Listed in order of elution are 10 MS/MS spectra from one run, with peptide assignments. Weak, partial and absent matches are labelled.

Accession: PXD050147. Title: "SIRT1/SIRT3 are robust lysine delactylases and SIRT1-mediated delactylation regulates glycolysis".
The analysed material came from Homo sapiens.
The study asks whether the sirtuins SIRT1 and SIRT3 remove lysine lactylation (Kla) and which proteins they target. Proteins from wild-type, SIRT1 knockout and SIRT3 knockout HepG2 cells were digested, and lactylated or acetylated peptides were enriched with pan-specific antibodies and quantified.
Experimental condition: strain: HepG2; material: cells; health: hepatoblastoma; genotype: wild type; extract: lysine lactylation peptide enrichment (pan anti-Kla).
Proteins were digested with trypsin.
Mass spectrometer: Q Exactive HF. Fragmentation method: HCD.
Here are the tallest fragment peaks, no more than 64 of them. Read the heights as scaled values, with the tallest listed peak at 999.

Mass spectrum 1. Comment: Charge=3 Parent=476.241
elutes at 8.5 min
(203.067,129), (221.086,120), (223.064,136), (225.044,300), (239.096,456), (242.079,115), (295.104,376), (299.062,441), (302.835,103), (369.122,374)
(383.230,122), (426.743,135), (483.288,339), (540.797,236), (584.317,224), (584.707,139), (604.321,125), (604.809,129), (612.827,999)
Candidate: DSGSDLSHRPK[+72.0211]R [good]
Modified residues: lactylation on K11
Chemical formula: C57H95N21O22
Explained intensity: 48%
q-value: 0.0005
Protein: Histone acetyltransferase KAT7 (KAT7, O95251)
Position in protein: 161-172
Ion assignments:
ion	m/z
b2	203.07
b3-18	242.08
y5(2+)	383.23
y6(2+)	426.74
y7(2+)	483.29
y8(2+)	540.80
y9(2+)	584.32
y10-17(2+)	604.32
y10(2+)	612.83

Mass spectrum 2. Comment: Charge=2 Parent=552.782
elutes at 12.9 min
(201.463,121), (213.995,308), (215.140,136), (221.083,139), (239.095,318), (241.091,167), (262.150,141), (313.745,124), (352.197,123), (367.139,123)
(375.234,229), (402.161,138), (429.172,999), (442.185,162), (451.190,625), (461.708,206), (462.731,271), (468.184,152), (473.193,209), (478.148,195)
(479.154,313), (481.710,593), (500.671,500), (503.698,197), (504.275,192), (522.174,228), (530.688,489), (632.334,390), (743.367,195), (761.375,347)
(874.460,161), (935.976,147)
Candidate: ETIEQEK[+72.0211]R [fair]
Ion assignments:
ion	m/z
y2	375.23
y3	504.28
y4	632.33
y5-18	743.37
y5	761.38
y6	874.46

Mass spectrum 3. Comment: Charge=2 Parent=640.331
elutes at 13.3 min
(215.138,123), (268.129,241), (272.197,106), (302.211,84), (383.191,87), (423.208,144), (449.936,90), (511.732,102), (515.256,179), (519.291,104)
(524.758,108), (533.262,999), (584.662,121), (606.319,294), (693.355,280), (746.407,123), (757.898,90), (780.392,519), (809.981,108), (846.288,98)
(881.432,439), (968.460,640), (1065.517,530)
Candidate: TLPSTSSSGSK[+72.0211]R [good]
Modified residues: lactylation on K11
Chemical formula: C51H90N16O22
Explained intensity: 72%
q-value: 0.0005
Protein: Nuclear factor 1 C-type (NFIC, P08651)
Position in protein: 270-281
Ion assignments:
ion	m/z
b2	215.14
y4	519.29
y10-17(2+)	524.76
y10(2+)	533.26
y5	606.32
y6	693.36
y7	780.39
y8	881.43
y9	968.46
y10	1065.52

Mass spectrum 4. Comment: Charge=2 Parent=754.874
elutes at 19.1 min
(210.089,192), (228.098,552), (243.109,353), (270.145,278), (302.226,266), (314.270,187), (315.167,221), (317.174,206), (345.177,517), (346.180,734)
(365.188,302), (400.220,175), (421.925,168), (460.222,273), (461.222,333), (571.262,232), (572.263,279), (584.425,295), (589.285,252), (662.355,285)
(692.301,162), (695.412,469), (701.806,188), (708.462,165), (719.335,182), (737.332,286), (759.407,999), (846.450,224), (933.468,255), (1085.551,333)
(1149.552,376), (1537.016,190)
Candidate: ASSLSESSPPK[+72.0211]AM[+15.9949]K with an M+1 precursor [speculative]
Ion assignments:
ion	m/z
b3-18	228.10
y3	365.19
y5	662.36
y6-64	695.41
y6	759.41
y7	846.45
y8	933.47
y10-64	1085.55
y10	1149.55

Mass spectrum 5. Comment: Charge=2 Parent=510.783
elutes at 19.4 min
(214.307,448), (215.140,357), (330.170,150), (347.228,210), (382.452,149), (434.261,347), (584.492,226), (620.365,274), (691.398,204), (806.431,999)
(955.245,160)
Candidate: TIDASVSK[+72.0211]K [fair]; alternatively TIDASVSKK[+72.0211] [speculative]
Localization is not certain.
Protein: Activating transcription factor 7-interacting protein 1 (ATF7IP, Q6VMQ6)
Position in protein: 939-947
Ion assignments under the best match:
ion	m/z
b2	215.14
b3	330.17
y2	347.23
y3	434.26
y5	620.37
y6	691.40
y7	806.43

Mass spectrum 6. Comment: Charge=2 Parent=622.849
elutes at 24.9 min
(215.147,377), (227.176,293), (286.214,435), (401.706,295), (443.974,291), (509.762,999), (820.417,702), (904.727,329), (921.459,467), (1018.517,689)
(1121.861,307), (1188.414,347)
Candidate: ILPTSETK[+72.0211]QR [speculative]
Ion assignments:
ion	m/z
b2	227.18
y6-18(2+)	401.71
y8(2+)	509.76
y6	820.42
y7	921.46
y8	1018.52

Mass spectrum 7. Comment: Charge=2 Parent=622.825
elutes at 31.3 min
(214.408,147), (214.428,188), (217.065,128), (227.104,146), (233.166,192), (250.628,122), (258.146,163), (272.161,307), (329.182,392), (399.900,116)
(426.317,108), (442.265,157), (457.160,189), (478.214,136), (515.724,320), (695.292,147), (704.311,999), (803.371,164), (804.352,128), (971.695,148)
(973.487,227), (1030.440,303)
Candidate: AK[+72.0211]GLVPEDDTK [good]
Modified residues: lactylation on K2
Chemical formula: C53H89N13O21
Explained intensity: 55%
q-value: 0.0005
Protein: Splicing factor 3A subunit 1 (SF3A1, Q15459)
Position in protein: 532-542
Ion assignments:
ion	m/z
internal PE	227.10
internal K[+72.0211]G	258.15
b2	272.16
b3	329.18
b4	442.27
y4	478.21
y6	704.31
y7	803.37
y9	973.49

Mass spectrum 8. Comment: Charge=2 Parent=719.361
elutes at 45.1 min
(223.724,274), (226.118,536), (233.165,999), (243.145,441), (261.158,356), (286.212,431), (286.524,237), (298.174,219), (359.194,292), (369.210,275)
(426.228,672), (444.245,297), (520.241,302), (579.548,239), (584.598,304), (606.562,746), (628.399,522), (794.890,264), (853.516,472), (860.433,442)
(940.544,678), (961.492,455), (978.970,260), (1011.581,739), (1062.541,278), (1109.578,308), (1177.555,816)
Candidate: FIDTTSK[+72.0211]FGHGR [tentative]
Ion assignments:
ion	m/z
a2	233.17
b2-18	243.15
b2	261.16
y4	426.23
y7	860.43
y8	961.49
y9	1062.54
y10	1177.56

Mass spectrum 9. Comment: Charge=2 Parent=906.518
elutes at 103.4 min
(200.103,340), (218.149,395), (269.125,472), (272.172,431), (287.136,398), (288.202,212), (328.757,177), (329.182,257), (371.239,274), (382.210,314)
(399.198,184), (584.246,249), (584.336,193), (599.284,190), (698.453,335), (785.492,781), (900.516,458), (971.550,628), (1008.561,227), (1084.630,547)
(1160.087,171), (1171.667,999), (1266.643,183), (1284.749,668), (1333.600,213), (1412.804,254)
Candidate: AQSLQLSLADSPLK[+72.0211]LR [good]
Modified residues: lactylation on K14
Chemical formula: C79H138N22O26
Explained intensity: 70%
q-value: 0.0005
Protein: Coiled-coil domain-containing protein 71 (CCDC71, Q8IV32)
Position in protein: 198-213
Ion assignments:
ion	m/z
b2	200.10
b3-18	269.13
b3	287.14
y2	288.20
internal QSL	329.18
b4-18	382.21
y5	698.45
y6	785.49
y7	900.52
y8	971.55
y9	1084.63
y10	1171.67
y11	1284.75
y12	1412.80

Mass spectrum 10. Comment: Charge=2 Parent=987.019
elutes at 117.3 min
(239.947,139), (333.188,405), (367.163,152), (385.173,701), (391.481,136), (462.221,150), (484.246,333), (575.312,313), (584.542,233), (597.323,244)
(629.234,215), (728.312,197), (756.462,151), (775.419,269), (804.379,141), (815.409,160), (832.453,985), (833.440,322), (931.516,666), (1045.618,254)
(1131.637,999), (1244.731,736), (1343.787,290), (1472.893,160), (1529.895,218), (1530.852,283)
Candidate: DEPTGEVLSLVGK[+72.0211]LEGTR with an M+1 precursor [tentative]
Ion assignments:
ion	m/z
y3	333.19
internal EPTG	385.17
y5	575.31
internal PTGEVL	597.32
b6	629.23
b7	728.31
y6	775.42
y7	832.45
y8	931.52
y10	1131.64
y11	1244.73
y12	1343.79